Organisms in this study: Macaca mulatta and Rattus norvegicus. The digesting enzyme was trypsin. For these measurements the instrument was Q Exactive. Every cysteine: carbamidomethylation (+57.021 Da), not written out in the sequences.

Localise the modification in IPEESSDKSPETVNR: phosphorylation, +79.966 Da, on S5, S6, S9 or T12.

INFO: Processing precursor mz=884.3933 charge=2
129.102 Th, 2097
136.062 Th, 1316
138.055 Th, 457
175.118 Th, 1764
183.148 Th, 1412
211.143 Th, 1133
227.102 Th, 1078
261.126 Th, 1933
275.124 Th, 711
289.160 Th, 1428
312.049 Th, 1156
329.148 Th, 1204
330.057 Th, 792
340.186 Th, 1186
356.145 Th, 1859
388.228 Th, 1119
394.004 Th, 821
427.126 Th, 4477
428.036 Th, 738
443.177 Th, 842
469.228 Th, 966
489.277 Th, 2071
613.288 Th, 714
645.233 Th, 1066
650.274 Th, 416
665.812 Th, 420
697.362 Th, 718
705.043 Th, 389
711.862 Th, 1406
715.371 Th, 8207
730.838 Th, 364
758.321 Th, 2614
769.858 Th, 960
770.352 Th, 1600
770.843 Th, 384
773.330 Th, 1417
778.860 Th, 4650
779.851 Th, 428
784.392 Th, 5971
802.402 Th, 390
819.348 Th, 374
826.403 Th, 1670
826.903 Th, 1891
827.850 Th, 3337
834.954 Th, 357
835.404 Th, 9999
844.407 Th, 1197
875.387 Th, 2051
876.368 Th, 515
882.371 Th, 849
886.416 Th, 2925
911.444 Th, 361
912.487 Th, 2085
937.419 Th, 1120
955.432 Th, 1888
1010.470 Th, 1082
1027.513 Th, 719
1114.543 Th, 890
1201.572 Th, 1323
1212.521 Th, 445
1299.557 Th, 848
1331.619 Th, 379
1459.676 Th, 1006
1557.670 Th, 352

The answer is S9, corresponding to IPEESSDKS(+79.97)PETVNR. ion(s): b7 at 758.321, b8 at 886.416 and y8 at 1010.470 | fits: S9 | does not fit: S6. Compatible with y4 at 489.277 and y6 at 715.371: S9. Not compatible: T12. b7 at 758.321, b8 at 886.416 and y8 at 1010.470 can be explained by S9 but not by S5.

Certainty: confident, 99%
Assigned peaks: 835.404 = precursor-H3PO4^2, 715.371 = y6, 784.392 = y7-H3PO4, 778.860 = y14-H3PO4^2, 827.850 = y14^2, 886.416 = b8, 758.321 = b7, 912.487 = y8-H3PO4, 489.277 = y4, 875.387 = precursor-H2O^2, 955.432 = b9-H3PO4, 356.145 = internal-PEE, 175.118 = y1, 289.160 = y2, 183.148 = a2, 1201.572 = y11-H3PO4, 340.186 = b3, 211.143 = b2, 388.228 = y3, 1010.470 = y8, 227.102 = internal-PE, 645.233 = internal-PEESSD, 1459.676 = y13-H3PO4, 469.228 = b4, 1114.543 = y10-H3PO4, 882.371 = y7, 1299.557 = y11, 443.177 = internal-PEES, 1027.513 = y9-H3PO4, 697.362 = y6-H2O, 1212.521 = y10, 665.812 = y12-H3PO4^2, 650.274 = y11^2, 819.348 = y14-NH3^2